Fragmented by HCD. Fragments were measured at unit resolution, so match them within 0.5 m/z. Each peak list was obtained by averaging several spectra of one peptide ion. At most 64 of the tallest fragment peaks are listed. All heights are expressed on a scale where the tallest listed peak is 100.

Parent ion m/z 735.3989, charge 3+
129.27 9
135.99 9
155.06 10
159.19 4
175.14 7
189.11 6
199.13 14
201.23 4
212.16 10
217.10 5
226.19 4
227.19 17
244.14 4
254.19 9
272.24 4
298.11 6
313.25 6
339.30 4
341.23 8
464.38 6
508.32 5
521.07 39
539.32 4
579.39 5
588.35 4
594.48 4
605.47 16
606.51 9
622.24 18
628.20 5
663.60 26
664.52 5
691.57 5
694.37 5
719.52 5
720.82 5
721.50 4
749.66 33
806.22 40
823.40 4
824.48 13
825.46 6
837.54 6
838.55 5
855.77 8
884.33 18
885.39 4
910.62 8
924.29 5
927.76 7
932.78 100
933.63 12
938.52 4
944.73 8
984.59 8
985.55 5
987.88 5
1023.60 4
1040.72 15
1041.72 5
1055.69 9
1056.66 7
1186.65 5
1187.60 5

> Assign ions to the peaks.
y1 at 175.14; y2 at 272.24; y8 at 927.76; y8^2+ at 464.38; y9 at 1040.72; y9^2+ at 521.07; y11^2+ at 628.20; y12^2+ at 663.60; y14^2+ at 749.66; y15^2+ at 806.22; y16^2+ at 855.77; y17^2+ at 884.33; y18^2+ at 932.78; y18^3+ at 622.24; b3 at 212.16; b4 at 341.23; b7 at 594.48; y2-H2O at 254.19; y8-NH3 at 910.62; y9 iso1 at 1041.72

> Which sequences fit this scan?
1. GGPEPGVIGDAVDIPGVFRVPR, 99%

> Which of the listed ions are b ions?
b3, b4 and b7.

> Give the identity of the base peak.
The peak at m/z 932.78 is y18^2+: the last 18 residues (PGVIGDAVDIPGVFRVPR), charge 2+.

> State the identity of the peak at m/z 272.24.
The annotation at m/z 272.24 is y2, which stands for the last 2 residues (PR), charge 1+.

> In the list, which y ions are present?
y1, y2, y8, y9, y11, y12, y14, y15, y16, y17 and y18.